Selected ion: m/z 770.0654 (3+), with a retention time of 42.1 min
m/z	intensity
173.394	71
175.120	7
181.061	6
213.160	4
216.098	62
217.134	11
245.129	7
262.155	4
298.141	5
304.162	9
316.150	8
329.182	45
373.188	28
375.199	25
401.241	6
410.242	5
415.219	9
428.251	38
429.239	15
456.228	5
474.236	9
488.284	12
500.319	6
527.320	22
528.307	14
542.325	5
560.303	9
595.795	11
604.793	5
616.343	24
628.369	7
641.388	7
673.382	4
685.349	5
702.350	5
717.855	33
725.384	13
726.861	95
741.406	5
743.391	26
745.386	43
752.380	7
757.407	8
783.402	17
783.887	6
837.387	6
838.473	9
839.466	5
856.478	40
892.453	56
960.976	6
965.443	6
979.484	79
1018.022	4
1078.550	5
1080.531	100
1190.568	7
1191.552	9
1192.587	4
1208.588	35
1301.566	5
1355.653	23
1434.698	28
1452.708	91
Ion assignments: 175.120 = y1 +R, 304.162 = y2 +E, 375.199 = y3 +A, 488.284 = y4 +I, 616.343 = y5 +Q, 745.386 = y6 +E, 892.453 = y7 +F, 979.484 = y8 +S, 1080.531 = y9 +T, 1208.588 = y10 +Q, 604.793 = y10(2+), 1355.653 = y11 +F, 1452.708 = y12 +P, 726.861 = y12(2+), 783.402 = y13(2+) +I, 216.098 = b2 +SQ, 329.182 = b3 +I, 428.251 = b4 +V, 527.320 = b5 +V, 628.369 = b6 +T, 743.391 = b7 +D, 856.478 = b8 +I, 595.795 = y10-H2O(2+), 1434.698 = y12-H2O, 717.855 = y12-H2O(2+), 410.242 = b4-H2O, 725.384 = b7-H2O, 838.473 = b8-H2O, 213.160 = IV internal, 217.134 = PF-CO internal, 245.129 = PF internal, 298.141 = VTD-H2O internal, 316.150 = VTD internal, 373.188 = PFQ internal, 415.219 = VVTD internal, 474.236 = PFQT internal
Shortlist: {"SQIVVTDIPFQTSFEQIAER": "99%"}
Modified residues: none
Calculated mass: 2307.1747 Da
Matched intensity: 81%
Bond coverage: 18 of 19
Protein: DNA topoisomerase (ATP-hydrolyzing) (gyrA, A0A0D8FTI6)
Location: 261-280
Species: Ferrimicrobium acidiphilum
Residues whose order the peaks leave open: S1-Q2

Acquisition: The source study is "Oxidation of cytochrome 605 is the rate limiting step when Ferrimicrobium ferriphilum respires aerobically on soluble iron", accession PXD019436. The sample was sourced from Ferrimicrobium acidiphilum DSM 19497. The sample: run type: fraction series; strain: DSM 19497; material: cells; fraction: basic reverse phase fraction 11. The enzyme used for digestion was trypsin. Data were collected with HCD fragmentation on Orbitrap Fusion.